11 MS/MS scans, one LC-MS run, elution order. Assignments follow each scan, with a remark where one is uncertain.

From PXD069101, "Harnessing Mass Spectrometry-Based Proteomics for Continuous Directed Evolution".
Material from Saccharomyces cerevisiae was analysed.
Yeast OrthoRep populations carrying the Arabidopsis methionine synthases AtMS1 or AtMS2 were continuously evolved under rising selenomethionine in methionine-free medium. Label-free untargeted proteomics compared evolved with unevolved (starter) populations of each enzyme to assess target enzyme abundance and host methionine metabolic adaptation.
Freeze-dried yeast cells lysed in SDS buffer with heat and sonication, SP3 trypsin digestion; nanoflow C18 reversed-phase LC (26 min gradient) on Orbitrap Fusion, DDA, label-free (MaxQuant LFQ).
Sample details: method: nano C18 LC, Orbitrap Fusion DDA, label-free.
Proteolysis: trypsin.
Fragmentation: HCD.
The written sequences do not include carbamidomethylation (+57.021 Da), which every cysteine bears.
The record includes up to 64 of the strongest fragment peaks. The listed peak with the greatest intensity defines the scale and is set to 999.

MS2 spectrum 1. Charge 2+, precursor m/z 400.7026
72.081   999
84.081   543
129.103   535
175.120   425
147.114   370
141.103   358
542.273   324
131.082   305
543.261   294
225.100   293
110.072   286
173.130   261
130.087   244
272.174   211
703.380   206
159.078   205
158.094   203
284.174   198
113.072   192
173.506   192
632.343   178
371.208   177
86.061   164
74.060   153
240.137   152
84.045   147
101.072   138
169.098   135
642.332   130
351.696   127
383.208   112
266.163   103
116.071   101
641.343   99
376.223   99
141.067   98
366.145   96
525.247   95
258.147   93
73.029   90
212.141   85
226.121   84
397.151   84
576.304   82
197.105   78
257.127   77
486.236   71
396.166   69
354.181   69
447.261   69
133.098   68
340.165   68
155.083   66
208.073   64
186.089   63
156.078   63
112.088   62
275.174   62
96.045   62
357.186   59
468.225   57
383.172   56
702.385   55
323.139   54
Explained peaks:
147.11 → y1
576.30 → y5
357.19 → y6 2+
225.10 → b2
129.10 → y1-H2O
130.09 → y1-NH3
197.11 → a2
84.08 → imm K-NH3
110.07 → imm H
Best candidate: SHLDNSK
P(correct): 0.90
Mods: none; Cleavages seen: 3 of 6

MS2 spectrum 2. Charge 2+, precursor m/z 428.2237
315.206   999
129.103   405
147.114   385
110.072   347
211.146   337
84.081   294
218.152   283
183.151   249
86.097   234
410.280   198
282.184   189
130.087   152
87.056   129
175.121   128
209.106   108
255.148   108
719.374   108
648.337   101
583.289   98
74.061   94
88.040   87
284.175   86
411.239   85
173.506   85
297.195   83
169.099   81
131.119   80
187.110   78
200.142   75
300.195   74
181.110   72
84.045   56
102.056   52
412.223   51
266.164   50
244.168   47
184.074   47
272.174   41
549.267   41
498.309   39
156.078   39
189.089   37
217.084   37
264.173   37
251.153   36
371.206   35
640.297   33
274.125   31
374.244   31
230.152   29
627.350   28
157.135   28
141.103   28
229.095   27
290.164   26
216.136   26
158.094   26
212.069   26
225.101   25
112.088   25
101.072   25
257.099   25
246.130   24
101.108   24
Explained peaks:
147.11 → y1
284.18 → y2
498.31 → y4
627.35 → y5
229.10 → b2
129.10 → y1-H2O
130.09 → y1-NH3
266.16 → y2-H2O
212.07 → b2-NH3
87.06 → a1
74.06 → imm T
84.05 → imm E-H2O
84.08 → imm K-NH3
86.10 → imm L/I
101.11 → imm K
102.06 → imm E
110.07 → imm H
Best candidate: NNETLHK
P(correct): 0.95
Mods: none; Cleavages seen: 4 of 6

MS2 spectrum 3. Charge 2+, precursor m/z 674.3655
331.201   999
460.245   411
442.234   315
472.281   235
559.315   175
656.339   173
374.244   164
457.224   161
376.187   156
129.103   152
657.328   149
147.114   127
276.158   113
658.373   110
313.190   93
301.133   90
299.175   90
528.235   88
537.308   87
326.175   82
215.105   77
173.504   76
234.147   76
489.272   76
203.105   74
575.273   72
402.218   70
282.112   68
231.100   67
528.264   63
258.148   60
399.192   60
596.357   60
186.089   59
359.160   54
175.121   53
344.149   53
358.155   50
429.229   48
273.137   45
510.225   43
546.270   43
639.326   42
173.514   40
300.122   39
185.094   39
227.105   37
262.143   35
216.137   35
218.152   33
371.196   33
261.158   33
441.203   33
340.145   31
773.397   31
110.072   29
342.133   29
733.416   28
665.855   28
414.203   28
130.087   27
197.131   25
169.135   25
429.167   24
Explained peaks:
147.11 → y1
733.42 → y6
559.32 → y10 2+
231.10 → b2
129.10 → y1-H2O
130.09 → y1-NH3
528.26 → b10-H2O 2+
203.11 → a2
665.86 → prec-NH3 2+
Best candidate: TEAANKVEETKK
P(correct): 0.90
Mods: none; Cleavages seen: 3 of 11

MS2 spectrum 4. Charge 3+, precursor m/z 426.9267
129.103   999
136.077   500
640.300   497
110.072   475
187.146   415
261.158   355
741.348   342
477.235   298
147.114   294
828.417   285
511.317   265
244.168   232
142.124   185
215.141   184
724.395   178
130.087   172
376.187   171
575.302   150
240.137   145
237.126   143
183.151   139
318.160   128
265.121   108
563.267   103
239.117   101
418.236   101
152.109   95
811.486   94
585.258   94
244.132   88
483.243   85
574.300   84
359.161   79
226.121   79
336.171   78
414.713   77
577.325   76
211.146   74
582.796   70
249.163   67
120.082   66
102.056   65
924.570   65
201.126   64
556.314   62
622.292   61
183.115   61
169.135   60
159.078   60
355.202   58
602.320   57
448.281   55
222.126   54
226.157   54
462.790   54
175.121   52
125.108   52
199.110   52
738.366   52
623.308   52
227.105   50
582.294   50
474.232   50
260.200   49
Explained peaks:
147.11 → y1
556.31 → y5
811.49 → y7
924.57 → y8
462.79 → y8 2+
511.32 → y9 2+
355.20 → b3
129.10 → y1-H2O
130.09 → y1-NH3
240.14 → b2-H2O
102.06 → a1
Best candidate: EKPLVRPPNTK
P(correct): 0.90
Mods: none; Cleavages seen: 5 of 10
Likely also present: LTYTDNK, charge 2, m/z 427.72; its peaks: b2 215.14, y2 261.16, y3 376.19, y4 477.24, y5 640.30, y6 741.35

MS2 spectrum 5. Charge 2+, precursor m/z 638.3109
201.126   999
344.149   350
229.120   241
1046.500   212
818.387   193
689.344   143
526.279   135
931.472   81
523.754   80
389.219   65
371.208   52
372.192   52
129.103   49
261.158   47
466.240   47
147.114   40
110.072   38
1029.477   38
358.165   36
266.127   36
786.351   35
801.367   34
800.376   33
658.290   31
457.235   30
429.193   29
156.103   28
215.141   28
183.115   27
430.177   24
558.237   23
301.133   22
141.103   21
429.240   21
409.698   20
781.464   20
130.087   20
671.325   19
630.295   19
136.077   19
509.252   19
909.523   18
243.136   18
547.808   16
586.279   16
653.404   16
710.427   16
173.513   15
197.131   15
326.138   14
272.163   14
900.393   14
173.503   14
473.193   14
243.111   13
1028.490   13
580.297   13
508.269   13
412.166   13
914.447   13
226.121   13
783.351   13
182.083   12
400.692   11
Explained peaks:
147.11 → y1
243.14 → b2
129.10 → y1-H2O
130.09 → y1-NH3
201.13 → y2-NH3
215.14 → a2
Best candidate: ELNENELDTAK
P(correct): 0.40

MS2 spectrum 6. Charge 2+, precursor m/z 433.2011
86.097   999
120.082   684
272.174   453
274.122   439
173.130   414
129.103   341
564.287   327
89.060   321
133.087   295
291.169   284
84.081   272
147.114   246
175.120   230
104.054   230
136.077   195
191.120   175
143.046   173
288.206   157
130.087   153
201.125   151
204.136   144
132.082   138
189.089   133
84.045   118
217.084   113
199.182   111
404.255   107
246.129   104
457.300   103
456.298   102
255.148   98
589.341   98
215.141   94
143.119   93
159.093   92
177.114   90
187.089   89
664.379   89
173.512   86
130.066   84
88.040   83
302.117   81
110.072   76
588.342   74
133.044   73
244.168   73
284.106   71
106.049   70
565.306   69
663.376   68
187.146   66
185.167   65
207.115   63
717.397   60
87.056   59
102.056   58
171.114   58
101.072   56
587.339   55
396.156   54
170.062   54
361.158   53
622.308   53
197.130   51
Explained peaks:
147.11 → y1
204.14 → y2
291.17 → y3
404.26 → y4
564.29 → y5
302.12 → b2
129.10 → y1-H2O
130.09 → y1-NH3
284.11 → b2-H2O
88.04 → a1
274.12 → a2
361.16 → internal CLS
84.08 → imm K-NH3
86.10 → imm L/I
133.04 → imm C(cam)
159.09 → imm W
Best candidate: DWCLSGK
P(correct): 0.99
Mods: only the fixed ones; Cleavages seen: 5 of 6

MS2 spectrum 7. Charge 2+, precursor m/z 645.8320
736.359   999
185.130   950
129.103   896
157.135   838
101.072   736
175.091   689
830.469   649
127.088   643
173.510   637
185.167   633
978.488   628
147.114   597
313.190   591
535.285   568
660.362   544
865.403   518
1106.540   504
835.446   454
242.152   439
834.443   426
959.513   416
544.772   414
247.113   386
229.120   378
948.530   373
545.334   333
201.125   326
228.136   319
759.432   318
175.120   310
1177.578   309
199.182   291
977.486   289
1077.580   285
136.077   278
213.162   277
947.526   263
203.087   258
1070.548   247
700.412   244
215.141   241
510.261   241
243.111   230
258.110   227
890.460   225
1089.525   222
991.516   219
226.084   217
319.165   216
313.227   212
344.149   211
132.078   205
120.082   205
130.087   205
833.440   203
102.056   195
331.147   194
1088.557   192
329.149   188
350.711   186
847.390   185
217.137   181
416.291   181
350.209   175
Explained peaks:
147.11 → y1
890.46 → y8
977.49 → y9
1106.54 → y10
1177.58 → y11
185.13 → b2
129.10 → y1-H2O
130.09 → y1-NH3
1089.53 → y10-NH3
544.77 → y10-H2O 2+
157.14 → a2
102.06 → imm E
Best candidate: LAESDDLEAVTK
P(correct): 0.90
Mods: none; Cleavages seen: 5 of 11

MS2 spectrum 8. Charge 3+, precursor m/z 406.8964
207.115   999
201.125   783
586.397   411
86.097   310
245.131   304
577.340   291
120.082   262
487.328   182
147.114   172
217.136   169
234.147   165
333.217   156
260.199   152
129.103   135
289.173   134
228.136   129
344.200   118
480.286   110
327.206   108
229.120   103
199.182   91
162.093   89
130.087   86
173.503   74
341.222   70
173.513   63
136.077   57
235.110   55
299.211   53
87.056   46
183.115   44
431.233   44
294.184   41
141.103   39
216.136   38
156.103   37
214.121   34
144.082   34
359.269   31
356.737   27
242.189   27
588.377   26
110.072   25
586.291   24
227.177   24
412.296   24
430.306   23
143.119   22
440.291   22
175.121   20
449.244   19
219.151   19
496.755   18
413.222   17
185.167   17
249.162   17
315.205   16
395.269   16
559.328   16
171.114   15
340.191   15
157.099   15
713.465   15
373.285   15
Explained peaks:
147.11 → y1
260.20 → y2
496.76 → y8 2+
227.18 → b2
129.10 → y1-H2O
130.09 → y1-NH3
242.19 → y2-H2O
199.18 → a2
86.10 → imm L/I
87.06 → imm N
110.07 → imm H
120.08 → imm F
136.08 → imm Y
Best candidate: ILGNFNHYLK
P(correct): 0.90
Mods: none; Cleavages seen: 3 of 9

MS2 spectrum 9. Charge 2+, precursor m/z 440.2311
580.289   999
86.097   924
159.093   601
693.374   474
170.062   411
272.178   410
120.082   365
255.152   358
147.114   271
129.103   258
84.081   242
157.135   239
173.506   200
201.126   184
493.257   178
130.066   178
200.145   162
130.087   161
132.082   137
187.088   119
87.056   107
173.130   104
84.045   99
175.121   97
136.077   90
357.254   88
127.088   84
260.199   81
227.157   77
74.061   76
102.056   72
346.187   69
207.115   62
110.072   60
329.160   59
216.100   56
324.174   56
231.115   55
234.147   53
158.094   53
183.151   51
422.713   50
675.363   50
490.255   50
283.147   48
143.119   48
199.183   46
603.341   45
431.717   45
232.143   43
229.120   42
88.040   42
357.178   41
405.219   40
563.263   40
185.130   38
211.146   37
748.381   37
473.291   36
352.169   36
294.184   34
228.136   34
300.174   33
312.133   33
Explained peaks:
175.12 → y1
232.14 → y2
346.19 → y3
493.26 → y4
580.29 → y5
693.37 → y6
300.17 → b2
158.09 → y1-NH3
329.16 → y3-NH3
563.26 → y5-NH3
675.36 → y6-H2O
272.18 → a2
431.72 → prec-NH3 2+
173.13 → internal LS-CO
201.13 → internal LS
86.10 → imm L/I
87.06 → imm N
120.08 → imm F
159.09 → imm W
Best candidate: WLSFNGR
P(correct): 0.99
Mods: none; Cleavages seen: 6 of 6

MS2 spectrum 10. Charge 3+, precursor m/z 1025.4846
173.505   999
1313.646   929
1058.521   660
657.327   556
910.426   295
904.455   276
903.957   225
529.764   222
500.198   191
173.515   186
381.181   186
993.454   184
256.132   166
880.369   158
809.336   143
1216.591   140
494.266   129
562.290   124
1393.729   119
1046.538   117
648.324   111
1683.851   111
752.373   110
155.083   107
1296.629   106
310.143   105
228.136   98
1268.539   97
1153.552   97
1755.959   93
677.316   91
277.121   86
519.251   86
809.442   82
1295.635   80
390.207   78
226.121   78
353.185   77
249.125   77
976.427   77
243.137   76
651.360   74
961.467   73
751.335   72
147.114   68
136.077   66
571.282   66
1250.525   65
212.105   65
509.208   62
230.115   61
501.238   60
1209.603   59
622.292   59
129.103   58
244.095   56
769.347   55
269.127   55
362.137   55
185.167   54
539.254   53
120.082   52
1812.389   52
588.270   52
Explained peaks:
147.11 → y1
562.29 → y5
677.32 → y6
961.47 → y9
1058.52 → y10
529.76 → y10 2+
1216.59 → y12
1313.65 → y13
657.33 → y13 2+
903.96 → y18 2+
1153.55 → y22 2+
277.12 → b2
390.21 → b3
519.25 → b4
769.35 → b6
1268.54 → b10
129.10 → y1-H2O
571.28 → y11-H2O 2+
1295.64 → y13-H2O
1296.63 → y13-NH3
648.32 → y13-H2O 2+
501.24 → b4-H2O
588.27 → b5-H2O
751.34 → b6-H2O
1250.53 → b10-H2O
249.13 → a2
155.08 → internal PG
226.12 → internal PQ
228.14 → internal NL
243.14 → internal LE
256.13 → internal PGT
269.13 → internal PGN
310.14 → internal PPD
353.19 → internal PGTP
381.18 → internal PPDA
494.27 → internal PPDAL
500.20 → internal PQNC
120.08 → imm F
136.08 → imm Y
904.46 → y18 2+ isotope
Best candidate: EFLESYPQNCPPDALPGTPGNLDSAQEK
P(correct): 0.90
Mods: only the fixed ones; Cleavages seen: 12 of 27

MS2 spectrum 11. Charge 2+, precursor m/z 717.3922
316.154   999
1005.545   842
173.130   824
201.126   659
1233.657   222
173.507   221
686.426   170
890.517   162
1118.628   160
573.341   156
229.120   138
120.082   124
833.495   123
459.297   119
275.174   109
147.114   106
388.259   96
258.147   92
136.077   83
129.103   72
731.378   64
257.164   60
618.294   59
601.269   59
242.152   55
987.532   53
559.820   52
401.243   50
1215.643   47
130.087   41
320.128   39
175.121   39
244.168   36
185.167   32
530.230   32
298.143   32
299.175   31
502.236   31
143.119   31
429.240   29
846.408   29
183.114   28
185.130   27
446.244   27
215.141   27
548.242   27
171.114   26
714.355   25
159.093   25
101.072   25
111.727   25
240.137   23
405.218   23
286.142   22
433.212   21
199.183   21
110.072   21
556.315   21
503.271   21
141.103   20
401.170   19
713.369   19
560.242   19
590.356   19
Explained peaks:
147.11 → y1
275.17 → y2
388.26 → y3
890.52 → y7
1005.55 → y8
503.27 → y8 2+
1118.63 → y9
559.82 → y9 2+
316.15 → b3
429.24 → b4
129.10 → y1-H2O
130.09 → y1-NH3
257.16 → y2-H2O
258.15 → y2-NH3
987.53 → y8-H2O
298.14 → b3-H2O
401.24 → a4
201.13 → internal LD-CO
215.14 → internal TL
229.12 → internal LD
242.15 → internal IQ
101.07 → imm Q
Best candidate: VDTLDCKTLIQK
P(correct): 0.55
Alternatives: VTDDLCKTLIQK 0.15